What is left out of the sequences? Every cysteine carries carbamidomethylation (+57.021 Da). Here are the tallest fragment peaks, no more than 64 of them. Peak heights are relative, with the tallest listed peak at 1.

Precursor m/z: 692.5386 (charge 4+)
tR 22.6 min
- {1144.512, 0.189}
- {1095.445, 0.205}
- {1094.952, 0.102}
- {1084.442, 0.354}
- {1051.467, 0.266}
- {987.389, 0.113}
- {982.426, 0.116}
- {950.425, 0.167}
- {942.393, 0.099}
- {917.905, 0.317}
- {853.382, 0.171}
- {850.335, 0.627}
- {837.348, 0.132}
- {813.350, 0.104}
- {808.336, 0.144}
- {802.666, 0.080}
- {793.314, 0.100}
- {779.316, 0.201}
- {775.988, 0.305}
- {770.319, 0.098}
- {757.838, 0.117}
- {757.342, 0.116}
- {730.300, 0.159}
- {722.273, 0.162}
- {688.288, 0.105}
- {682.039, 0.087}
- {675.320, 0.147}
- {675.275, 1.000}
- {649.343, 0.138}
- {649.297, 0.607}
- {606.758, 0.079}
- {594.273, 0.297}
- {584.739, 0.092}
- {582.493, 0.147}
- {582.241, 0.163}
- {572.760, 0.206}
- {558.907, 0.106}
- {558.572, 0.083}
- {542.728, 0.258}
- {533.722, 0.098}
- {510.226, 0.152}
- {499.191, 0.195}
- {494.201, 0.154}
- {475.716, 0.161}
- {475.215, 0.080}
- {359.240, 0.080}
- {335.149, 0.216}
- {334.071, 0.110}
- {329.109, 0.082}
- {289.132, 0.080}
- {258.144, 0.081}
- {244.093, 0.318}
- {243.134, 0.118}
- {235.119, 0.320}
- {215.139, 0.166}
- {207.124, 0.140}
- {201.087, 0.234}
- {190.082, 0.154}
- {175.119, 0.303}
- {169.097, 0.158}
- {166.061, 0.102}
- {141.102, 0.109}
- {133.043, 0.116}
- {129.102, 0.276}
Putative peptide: (carb)-AETPHGAEEECKAETPHGAEEECR [99%]
Formula: C109H167N35O46S2 | Monoisotopic mass: 2766.1246 Da | Precursor error: +0.3 ppm | Intensity explained: 37% | Taxon: Homo sapiens
Fragment assignments: 175.119 (y1); 335.149 (y2); 722.273 (y5); 793.314 (y6); 850.335 (y7); 987.389 (y8); 494.201 (y8²⁺); 1084.442 (y9); 542.728 (y9²⁺); 757.342 (y13²⁺); 837.348 (y14²⁺); 558.572 (y14³⁺); 1094.952 (y19²⁺); 730.300 (y19³⁺); 775.988 (y20³⁺); 808.336 (y21³⁺); 244.093 (b2); 533.722 (y9-H2O²⁺); 584.739 (y10-NH3²⁺); 133.043 (immonium C(cam)); 558.907 (y14³⁺ isotope); 757.838 (y13²⁺ isotope); 1095.445 (y19²⁺ isotope)

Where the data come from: The sample was prepared from Homo sapiens. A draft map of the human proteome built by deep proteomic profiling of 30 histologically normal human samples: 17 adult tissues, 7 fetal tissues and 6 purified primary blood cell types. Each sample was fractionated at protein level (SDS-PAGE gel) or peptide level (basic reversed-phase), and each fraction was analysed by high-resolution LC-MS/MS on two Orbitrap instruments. The sample: clinical group: histologically normal; time: adult; material: CD4+ T cells; extract: basic reversed-phase peptide fractionation; method: basic reversed-phase fractionation, LTQ Orbitrap Elite; fraction: 13. Digest: trypsin. Fragmented by HCD.